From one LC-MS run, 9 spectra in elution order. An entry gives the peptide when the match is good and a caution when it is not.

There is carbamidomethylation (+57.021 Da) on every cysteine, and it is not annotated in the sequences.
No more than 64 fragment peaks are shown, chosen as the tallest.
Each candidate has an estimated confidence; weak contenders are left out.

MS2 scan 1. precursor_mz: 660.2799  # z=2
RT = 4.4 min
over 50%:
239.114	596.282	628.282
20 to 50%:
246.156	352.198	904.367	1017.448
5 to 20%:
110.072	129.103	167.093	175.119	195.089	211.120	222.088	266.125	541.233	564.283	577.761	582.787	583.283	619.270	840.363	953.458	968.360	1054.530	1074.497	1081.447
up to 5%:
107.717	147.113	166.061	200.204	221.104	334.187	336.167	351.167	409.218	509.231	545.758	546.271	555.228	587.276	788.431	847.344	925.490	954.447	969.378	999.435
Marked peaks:
  147.113 y1 +K
  351.167 y3 +GM[Oxidation]
  968.360 y8
  1081.447 y9 +L
  541.233 y9++
  239.114 b2 +TH
  352.198 b3 +L
  409.218 b4 +G
  546.271 b5 +H
  969.378 b8 +EM[Dioxidation]M
  129.103 y1-H2O
  847.344 y7-CH4SO
  904.367 y8-CH4SO
  1017.448 y9-CH4SO
  509.231 y9-CH4SO++
  221.104 b2-H2O
  334.187 b3-H2O
  211.120 a2
  628.282 p-CH4SO++
  110.072 H immonium
Peptide call: THLGHEM[Dioxidation]MGM[Oxidation]K - 0.55; THLGHEMM[Dioxidation]GM[Oxidation]K - 0.30; something else - 0.15

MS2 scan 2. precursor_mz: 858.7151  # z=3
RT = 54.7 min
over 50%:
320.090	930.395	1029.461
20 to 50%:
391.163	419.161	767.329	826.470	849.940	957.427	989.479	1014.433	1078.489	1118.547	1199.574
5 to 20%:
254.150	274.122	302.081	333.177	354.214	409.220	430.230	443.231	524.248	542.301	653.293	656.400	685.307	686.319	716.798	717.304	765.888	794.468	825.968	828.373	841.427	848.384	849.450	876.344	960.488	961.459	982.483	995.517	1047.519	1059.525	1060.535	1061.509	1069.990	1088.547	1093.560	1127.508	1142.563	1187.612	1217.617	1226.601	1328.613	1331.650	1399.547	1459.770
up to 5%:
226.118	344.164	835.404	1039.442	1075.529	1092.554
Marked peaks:
  409.220 y3 +SFR
  524.248 y4 +D
  653.293 y5 +E
  767.329 y6 +N
  930.395 y7 +Y
  1029.461 y8 +V
  1142.563 y9 +L
  1199.574 y10 +G
  1328.613 y11 +E
  1078.489 y18++
  320.090 b3 +N[Deamidated]GM[Oxidation]
  419.161 b4 +V
  716.798 b13++
  1069.990 y18-NH3++
  302.081 b3-H2O
  391.163 a4
  226.118 int(PQ)
  344.164 int(M[Oxidation]VP)
  354.214 int(PQK)
  717.304 b13++ 13C
Peptide call: N[Deamidated]GM[Oxidation]VPQKGQCEEGLVYNEDSFR - 0.98

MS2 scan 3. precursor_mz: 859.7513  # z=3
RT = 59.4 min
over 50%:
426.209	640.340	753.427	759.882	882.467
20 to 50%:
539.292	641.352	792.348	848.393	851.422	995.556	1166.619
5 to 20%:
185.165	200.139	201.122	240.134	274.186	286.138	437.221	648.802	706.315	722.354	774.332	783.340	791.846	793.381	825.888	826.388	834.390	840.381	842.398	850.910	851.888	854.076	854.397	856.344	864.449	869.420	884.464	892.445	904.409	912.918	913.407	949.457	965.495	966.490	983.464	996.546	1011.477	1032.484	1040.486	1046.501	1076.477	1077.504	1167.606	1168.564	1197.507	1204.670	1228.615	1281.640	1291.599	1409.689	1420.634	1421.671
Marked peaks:
  426.209 y4
  539.292 y5 +L
  640.340 y6 +T
  753.427 y7 +I
  882.467 y8 +E
  995.556 y9 +I
  1166.619 y11 +GN
  1281.640 y12 +D
  1409.689 y13 +Q
  437.221 b4
  722.354 b7 +GDL
  869.420 b8 +F
  983.464 b9 +N
  1040.486 b10 +G
  1168.564 b11 +Q
  648.802 b12++ +Q
  706.315 b13++ +D
  791.846 b15++ +GN
  848.393 b16++ +I
  912.918 b17++ +E
  864.449 y8-H2O
  851.422 b8-H2O
  783.340 b15-NH3++
  904.409 b17-NH3++
  1011.477 b19-NH3++
  854.076 p-NH3+++
  286.138 int(GDL)
  792.348 b15++ 13C
Peptide call: GNHKGDLFNGQQDGNIEITLPN[Ammonia-loss]GR - 0.70; something else - 0.30

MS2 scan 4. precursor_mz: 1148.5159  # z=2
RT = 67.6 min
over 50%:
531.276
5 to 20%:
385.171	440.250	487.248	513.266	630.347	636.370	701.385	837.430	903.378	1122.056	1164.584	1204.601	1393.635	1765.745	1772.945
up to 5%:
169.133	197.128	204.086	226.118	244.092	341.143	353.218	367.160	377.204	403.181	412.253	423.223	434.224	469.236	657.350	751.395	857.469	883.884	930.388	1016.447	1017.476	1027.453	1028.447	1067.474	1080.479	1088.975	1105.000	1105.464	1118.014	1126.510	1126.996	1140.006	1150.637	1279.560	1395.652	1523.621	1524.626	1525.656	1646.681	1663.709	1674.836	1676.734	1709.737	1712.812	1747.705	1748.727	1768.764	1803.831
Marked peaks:
  377.204 y3 +TEK
  434.224 y4 +G
  531.276 y5 +P
  630.347 y6 +V
  701.385 y7 +A
  857.469 y9 +GV
  1164.584 y11 +FC
  1393.635 y13 +ND
  440.250 b4
  636.370 b6 +PV
  903.378 b8 +D[Cation:Fe]V
  1765.745 b16
  513.266 y5-H2O
  226.118 b2-H2O
  423.223 b4-NH3
  1747.705 b16-H2O
  1748.727 b16-NH3
  412.253 a4
  1140.006 p-NH3++
  169.133 int(PV-CO)
  197.128 int(PV)
  385.171 int(PGTE)
Peptide call: DKPVPVDVNDFCGVAVPGTEK with an iron(III) ion in place of three protons (+52.911 Da) (unlocalised) - 0.90

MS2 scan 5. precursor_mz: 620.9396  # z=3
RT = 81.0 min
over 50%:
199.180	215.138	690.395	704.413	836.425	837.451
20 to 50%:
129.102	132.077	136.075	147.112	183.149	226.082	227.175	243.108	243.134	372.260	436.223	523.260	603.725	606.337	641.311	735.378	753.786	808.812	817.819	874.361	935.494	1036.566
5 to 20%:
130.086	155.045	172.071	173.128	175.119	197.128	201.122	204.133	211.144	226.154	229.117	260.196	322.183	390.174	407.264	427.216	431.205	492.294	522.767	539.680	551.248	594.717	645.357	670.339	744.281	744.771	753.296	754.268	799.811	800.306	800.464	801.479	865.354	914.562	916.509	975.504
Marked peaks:
  147.112 y1 +K
  204.133 y2 +G
  436.223 y4 +TM
  551.248 y5 +D
  753.296 y13++
  817.819 y14++ +E
  874.361 y15++ +L
  227.175 b2 +IL
  129.102 y1-H2O
  130.086 y1-NH3
  808.812 y14-H2O++
  865.354 y15-H2O++
  199.180 a2
  136.075 Y immonium
Peptide call: ILEAIDSGYFYDTMGK plus a calcium ion in place of two protons (+37.947 Da), site not determined - 0.40; something else - 0.60

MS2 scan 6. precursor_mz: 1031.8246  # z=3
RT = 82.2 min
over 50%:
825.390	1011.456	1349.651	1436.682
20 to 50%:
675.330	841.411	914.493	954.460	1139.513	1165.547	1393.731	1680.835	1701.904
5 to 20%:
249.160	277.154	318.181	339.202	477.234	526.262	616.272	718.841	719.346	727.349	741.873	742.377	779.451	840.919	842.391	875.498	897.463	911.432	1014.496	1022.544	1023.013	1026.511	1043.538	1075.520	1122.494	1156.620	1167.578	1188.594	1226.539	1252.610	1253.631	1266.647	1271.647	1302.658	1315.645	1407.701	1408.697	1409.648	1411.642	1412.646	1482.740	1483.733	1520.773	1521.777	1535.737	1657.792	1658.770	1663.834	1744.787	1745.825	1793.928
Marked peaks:
  526.262 y4
  825.390 y7 +PMA
  1011.456 y9 +GE
  1139.513 y10 +Q
  1252.610 y11 +I
  1349.651 y12 +P
  675.330 y12++
  1436.682 y13 +S
  718.841 y13++
  1535.737 y14 +V
  616.272 b6
  1411.642 b12
  1657.792 b14 +FV
  1744.787 b15 +S
  1122.494 y10-NH3
  842.391 b8-H2O
  339.202 int(PIQ)
  719.346 y13++ 13C
  1412.646 b12 13C
Peptide call: GKPEGM[Oxidation]PFQM[Dioxidation]FIFVSPIQGEPMAYTSR - 0.40; something else - 0.60

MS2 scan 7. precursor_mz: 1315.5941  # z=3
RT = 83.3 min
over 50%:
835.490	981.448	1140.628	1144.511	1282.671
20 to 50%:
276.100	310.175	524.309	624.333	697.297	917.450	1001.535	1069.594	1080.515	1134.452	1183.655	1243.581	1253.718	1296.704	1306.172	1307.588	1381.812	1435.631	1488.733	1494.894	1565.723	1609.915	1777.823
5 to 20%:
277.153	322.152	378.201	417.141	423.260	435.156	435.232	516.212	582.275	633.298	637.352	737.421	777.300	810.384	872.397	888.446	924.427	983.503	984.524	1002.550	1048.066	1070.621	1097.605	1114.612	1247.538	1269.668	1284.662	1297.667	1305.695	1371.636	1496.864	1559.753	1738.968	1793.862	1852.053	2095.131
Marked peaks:
  637.352 y5
  1565.723 y14
  1777.823 y33++
  276.100 b3 +M[Oxidation]GA
  1307.588 y11-NH3
  981.448 y18-H2O++
Peptide call: M[Oxidation]GAISQTNVN[Deamidated]FVGSHCGVSIGEDGPSQMALEDLAMFR with an M+2 precursor - 0.15; M[Oxidation]GAISQTN[Deamidated]VNFVGSHCGVSIGEDGPSQMALEDLAMFR with an M+2 precursor - 0.10; something else - 0.75

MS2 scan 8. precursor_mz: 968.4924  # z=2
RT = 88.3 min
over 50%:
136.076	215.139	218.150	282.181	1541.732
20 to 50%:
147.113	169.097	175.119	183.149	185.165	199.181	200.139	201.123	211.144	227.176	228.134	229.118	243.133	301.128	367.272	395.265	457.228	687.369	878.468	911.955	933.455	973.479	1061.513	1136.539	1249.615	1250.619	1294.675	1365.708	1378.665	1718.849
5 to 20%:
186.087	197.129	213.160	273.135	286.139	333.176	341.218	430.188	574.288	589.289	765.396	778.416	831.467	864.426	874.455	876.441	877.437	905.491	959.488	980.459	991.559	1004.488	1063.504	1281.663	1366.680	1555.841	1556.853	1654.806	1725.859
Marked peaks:
  147.113 y1 +K
  218.150 y2 +A
  973.479 y8
  1136.539 y9 +Y
  1249.615 y10 +I
  1378.665 y11 +E
  1541.732 y12 +Y
  1654.806 y13 +I
  1725.859 y14 +A
  911.955 y15++ +P
  211.144 b2 +LP
  282.181 b3 +A
  395.265 b4 +I
  687.369 b6 +YE
  1718.849 b14
  200.139 y2-H2O
  201.123 y2-NH3
  183.149 a2
  367.272 a4
  959.488 p-H2O++
  169.097 int(PA)
  215.139 int(EI-CO)
  228.134 int(NL)
  243.133 int(EI)
  574.288 int(PAIYE)
  136.076 Y immonium
  1250.619 y10 13C
Peptide call: LPAIYEIYPNLFFDAK and a sodium ion in place of a proton (+21.982 Da), position not fixed by the fragments - 0.90

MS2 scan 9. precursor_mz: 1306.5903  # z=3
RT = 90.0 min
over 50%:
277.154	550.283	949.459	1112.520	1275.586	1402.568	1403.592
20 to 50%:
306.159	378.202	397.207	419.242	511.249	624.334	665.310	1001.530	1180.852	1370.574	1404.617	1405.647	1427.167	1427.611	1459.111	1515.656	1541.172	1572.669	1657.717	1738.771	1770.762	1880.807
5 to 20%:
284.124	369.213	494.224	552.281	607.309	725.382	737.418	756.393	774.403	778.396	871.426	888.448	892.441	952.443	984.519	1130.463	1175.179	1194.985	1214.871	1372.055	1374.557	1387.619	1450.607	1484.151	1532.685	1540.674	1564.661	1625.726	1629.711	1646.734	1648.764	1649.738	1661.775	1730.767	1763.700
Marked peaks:
  306.159 y2 +MR
  419.242 y3 +L
  550.283 y4 +M
  665.310 y5 +D
  778.396 y6 +I
  892.441 y7 +N
  949.459 y8 +G
  1112.520 y9 +Y
  1275.586 y10 +Y
  1532.685 y12 +EQ
  1646.734 y13 +N
  1880.807 y15 +SM[Oxidation]
  1194.985 y20++
  1402.568 y24++
  1459.111 y25++ +L
  1515.656 y26++ +I
  1572.669 y27++ +N
  1657.717 y29++ +GL
  1770.762 y31++ +PE
  1180.852 y31+++
  277.154 b2 +IY
  378.202 b3 +T
  774.403 b7
  888.448 b8 +N
  1001.530 b9 +I
  1629.711 y13-NH3
  1370.574 y24-CH4SO++
  1450.607 y25-NH3++
  1540.674 y27-CH4SO++
  1625.726 y29-CH4SO++
  1738.771 y31-CH4SO++
  756.393 b7-H2O
  871.426 b8-NH3
  284.124 int(PEG)
  397.207 int(PEGL)
  511.249 int(PEGLN)
  624.334 int(PEGLNI)
  1541.172 y27-CH4SO++ 13C
Peptide call: IYTPEGLNILGNMIEGNADSM[Oxidation]NEQYYGNIDMLMR + a sodium ion in place of a proton (+21.982 Da) (site open) - 0.75; IYTPEGLNILGNM[Oxidation]IEGNADSMNEQYYGNIDMLMR, carrying a sodium ion in place of a proton (+21.982 Da) at an undetermined site - 0.15

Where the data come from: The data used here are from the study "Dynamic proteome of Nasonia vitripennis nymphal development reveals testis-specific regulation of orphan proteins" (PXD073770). The sample under study is from Nasonia vitripennis. The proteins were cleaved with trypsin. The spectra were recorded on Q Exactive HF.